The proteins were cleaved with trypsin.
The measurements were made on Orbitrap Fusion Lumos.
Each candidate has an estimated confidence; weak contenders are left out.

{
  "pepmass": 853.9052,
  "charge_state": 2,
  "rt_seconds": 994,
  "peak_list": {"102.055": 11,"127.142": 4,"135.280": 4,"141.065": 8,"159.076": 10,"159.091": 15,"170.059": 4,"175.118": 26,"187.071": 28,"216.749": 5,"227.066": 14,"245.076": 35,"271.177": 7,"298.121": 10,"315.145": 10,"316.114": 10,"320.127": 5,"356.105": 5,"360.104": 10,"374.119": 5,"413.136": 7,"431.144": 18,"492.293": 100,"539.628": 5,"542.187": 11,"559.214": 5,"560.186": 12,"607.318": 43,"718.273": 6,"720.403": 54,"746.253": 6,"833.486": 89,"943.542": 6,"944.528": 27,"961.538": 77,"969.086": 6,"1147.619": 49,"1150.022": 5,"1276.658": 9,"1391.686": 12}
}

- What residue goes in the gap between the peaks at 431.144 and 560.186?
  Gap: 129.042 | Match: glutamate (E) | Residue mass: 129.043

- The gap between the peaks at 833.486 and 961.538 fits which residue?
  It works out to 128.052, which fits glutamine (Q) (residue mass 128.059).

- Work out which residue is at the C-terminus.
  Arginine (R).

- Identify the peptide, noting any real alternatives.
  ADEDEWQLLDGFIR
Reliability: firm
Alternative assignments: nothing close

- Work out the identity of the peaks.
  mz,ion
175.118,y1
492.293,y4
607.318,y5
720.403,y6
833.486,y7
961.538,y8
1147.619,y9
1276.658,y10
1391.686,y11
187.071,b2
316.114,b3
431.144,b4
560.186,b5
746.253,b6
271.177,y2-NH3
943.542,y8-H2O
944.528,y8-NH3
413.136,b4-H2O
159.076,a2
227.066,int(DE-H2O)
245.076,int(DE)
315.145,int(WQ)
356.105,int(EDE-H2O)
360.104,int(DED)
374.119,int(EDE)
559.214,int(DEWQ)
102.055,E immonium
159.091,W immonium

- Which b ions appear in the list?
  b2, b3, b4, b5 and b6.

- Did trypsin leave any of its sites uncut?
  Zero.

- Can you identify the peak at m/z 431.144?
  m/z 431.144 represents b4, namely the first 4 residues (ADED), charge 1+.